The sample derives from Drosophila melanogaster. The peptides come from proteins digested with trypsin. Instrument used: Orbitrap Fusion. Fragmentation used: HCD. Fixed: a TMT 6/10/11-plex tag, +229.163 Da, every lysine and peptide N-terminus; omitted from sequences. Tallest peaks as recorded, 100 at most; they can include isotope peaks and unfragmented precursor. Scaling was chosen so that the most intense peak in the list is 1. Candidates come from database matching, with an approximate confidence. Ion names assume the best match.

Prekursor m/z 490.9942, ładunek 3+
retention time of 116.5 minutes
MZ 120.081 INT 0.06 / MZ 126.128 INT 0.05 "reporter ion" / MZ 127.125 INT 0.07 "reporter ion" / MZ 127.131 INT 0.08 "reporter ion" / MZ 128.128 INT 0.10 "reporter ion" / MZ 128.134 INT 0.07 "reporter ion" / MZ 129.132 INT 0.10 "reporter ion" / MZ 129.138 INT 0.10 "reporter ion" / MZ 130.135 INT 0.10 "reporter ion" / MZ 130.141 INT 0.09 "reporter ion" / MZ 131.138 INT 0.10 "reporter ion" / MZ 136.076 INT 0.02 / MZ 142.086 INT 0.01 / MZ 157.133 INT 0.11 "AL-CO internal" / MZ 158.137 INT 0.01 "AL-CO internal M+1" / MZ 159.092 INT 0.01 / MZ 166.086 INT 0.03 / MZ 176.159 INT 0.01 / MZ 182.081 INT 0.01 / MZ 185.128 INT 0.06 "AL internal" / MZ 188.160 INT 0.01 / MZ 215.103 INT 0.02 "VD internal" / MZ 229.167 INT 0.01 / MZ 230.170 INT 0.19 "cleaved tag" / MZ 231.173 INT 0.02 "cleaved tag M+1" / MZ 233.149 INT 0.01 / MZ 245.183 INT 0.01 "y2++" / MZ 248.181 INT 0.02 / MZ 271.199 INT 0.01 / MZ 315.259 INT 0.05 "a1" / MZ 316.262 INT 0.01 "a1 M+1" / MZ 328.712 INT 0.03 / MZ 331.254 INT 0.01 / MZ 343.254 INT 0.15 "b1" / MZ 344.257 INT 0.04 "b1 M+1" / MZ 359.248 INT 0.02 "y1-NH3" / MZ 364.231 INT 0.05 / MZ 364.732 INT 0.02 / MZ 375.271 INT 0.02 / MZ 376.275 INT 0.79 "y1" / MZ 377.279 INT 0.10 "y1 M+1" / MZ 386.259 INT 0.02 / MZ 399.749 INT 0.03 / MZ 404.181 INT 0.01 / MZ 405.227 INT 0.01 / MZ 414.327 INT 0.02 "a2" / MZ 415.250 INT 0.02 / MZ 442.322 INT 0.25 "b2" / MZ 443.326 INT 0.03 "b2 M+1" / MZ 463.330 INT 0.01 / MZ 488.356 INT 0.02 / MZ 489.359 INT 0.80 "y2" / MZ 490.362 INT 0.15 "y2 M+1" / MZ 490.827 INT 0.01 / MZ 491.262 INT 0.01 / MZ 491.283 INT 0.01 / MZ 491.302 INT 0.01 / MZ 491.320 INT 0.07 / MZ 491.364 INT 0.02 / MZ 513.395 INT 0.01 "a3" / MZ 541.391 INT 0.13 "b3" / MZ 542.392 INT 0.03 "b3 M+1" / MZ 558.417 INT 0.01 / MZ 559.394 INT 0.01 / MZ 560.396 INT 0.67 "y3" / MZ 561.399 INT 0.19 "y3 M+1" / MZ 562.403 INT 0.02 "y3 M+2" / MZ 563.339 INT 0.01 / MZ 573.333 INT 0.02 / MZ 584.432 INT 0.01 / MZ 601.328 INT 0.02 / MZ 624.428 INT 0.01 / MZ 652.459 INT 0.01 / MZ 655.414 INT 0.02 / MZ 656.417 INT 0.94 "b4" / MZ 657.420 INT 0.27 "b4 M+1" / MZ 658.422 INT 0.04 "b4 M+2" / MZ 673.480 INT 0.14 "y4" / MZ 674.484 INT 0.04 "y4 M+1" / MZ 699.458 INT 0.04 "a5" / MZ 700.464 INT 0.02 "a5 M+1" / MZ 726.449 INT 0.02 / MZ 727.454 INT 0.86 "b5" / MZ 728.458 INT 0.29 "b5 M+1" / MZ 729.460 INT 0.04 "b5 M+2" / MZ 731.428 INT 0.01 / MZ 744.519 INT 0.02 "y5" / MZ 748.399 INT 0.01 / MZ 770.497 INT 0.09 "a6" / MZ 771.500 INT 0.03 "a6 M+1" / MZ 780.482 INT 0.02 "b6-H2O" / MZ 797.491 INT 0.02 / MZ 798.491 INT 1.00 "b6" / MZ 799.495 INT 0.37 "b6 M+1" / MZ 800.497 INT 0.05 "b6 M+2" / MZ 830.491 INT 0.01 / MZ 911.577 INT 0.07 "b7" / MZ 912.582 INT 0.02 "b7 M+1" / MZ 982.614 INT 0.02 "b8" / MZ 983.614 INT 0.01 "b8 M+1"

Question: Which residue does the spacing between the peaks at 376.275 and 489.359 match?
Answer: With a residue mass of 113.084, leucine or isoleucine (L/I) matches the gap of 113.084.

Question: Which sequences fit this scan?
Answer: LVVDAALALK - 99%

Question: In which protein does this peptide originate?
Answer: Alpha-1,3/1,6-mannosyltransferase ALG2 (Alg2, Q95SA2), residues 19 to 28.

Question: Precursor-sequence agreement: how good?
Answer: m/z (calc) = 490.9935; error = +1.4 ppm.